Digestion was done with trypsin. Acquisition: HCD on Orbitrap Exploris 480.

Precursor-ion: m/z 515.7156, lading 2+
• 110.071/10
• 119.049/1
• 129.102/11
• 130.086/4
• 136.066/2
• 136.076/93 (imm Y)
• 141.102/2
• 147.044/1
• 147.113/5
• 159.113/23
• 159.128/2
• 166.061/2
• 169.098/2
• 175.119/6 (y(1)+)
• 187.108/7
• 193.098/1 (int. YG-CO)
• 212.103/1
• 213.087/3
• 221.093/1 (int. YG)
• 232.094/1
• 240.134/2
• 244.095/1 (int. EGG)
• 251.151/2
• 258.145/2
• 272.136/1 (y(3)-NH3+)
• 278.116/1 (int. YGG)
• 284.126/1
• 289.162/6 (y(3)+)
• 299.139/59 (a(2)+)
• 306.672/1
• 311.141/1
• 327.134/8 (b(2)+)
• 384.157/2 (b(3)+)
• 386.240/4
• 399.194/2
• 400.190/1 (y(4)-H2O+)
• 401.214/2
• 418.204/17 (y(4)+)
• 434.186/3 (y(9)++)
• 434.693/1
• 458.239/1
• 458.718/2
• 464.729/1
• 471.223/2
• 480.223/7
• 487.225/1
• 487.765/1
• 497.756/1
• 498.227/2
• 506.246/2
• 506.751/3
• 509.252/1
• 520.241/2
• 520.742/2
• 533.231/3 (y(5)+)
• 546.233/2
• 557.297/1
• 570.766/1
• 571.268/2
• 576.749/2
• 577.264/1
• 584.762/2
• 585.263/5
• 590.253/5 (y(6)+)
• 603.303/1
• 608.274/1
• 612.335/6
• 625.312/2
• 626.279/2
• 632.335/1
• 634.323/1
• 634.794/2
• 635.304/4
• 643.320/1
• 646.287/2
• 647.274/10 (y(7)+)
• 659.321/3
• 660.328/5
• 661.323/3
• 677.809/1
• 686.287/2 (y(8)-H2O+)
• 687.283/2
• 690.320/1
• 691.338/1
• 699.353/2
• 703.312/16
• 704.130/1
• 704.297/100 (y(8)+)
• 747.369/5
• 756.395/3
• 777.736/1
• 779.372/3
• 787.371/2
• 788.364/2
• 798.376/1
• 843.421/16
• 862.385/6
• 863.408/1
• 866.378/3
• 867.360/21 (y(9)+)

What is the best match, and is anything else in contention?
#1 YYGGGN(+0.98)EGGR (confident)

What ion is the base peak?
m/z 704.297 represents y(8)+, namely the last 8 residues (GGGNEGGR), charge 1+.